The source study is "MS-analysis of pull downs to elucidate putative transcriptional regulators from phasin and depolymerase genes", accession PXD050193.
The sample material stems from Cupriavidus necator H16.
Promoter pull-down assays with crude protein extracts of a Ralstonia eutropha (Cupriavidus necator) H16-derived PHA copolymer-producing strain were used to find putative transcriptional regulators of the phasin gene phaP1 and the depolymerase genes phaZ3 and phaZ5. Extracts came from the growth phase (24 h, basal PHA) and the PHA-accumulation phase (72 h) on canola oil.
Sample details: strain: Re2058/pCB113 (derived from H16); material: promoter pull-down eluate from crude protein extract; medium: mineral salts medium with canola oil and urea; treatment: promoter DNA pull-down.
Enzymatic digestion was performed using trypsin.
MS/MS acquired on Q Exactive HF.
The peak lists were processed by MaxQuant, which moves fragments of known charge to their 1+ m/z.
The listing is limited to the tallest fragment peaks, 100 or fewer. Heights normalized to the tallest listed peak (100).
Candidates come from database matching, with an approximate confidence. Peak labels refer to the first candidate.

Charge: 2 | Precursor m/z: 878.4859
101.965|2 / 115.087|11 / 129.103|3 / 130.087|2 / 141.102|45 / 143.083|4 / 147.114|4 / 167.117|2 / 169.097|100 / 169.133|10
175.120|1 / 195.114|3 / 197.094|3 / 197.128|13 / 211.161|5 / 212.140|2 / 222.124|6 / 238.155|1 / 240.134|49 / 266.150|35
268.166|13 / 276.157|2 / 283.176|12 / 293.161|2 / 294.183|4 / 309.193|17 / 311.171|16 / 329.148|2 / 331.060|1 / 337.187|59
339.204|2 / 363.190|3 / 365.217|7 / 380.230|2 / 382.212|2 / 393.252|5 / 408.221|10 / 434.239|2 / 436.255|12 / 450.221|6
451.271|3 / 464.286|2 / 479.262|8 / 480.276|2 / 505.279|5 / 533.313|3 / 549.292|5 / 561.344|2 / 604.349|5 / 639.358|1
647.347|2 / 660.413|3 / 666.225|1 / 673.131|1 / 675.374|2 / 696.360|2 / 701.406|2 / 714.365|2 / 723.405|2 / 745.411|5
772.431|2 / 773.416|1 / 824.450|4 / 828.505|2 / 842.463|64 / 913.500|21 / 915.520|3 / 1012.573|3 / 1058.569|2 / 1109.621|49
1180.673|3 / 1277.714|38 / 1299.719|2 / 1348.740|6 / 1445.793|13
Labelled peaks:
ion	m/z
y1	147.114
y2	276.157
y3	363.190
y4	450.221
y5	549.292
y7	745.411
y8	842.463
y9	913.500
y10	1012.573
y11	1109.621
y12	1180.673
y13	1277.714
y13++	639.358
y14	1348.740
y15	1445.793
y15++	723.405
b2	143.083
b3	240.134
b4	311.171
b5	408.221
b6	479.262
b8	647.347
y1-H2O	129.103
y1-NH3	130.087
y8-H2O	824.450
b3-H2O	222.124
b4-H2O	293.161
a2	115.087
a3	212.140
a4	283.176
a5	380.230
AP-CO internal	141.102
PP-CO internal	167.117
AP internal	169.097
PV-CO internal	169.133
PP internal	195.114
PV internal	197.128
PAP internal	266.150
APV internal	268.166
PPV internal	294.183
APAP internal	337.187
APVA internal	339.204
PAPV internal	365.217
PPVV internal	393.252
PAPAP internal	434.239
PAPVA internal	436.255
PAPAPA internal	505.279
PAPAPV internal	533.313
PVAPPV internal	561.344
Proposed peptides:
  AAPAPAPAPVAPPVVSSEK	99%
Chemical formula: C80H130N20O24
Theoretical neutral mass: 1754.9567 Da
Explained intensity: 91%
Cleavages seen: 16 of 18
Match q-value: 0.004
Protein: OmpA family protein (H16_A0788, Q0KDI6)
Protein positions: 75-93
Species: Cupriavidus necator
Residues whose order the peaks leave open: P13-V14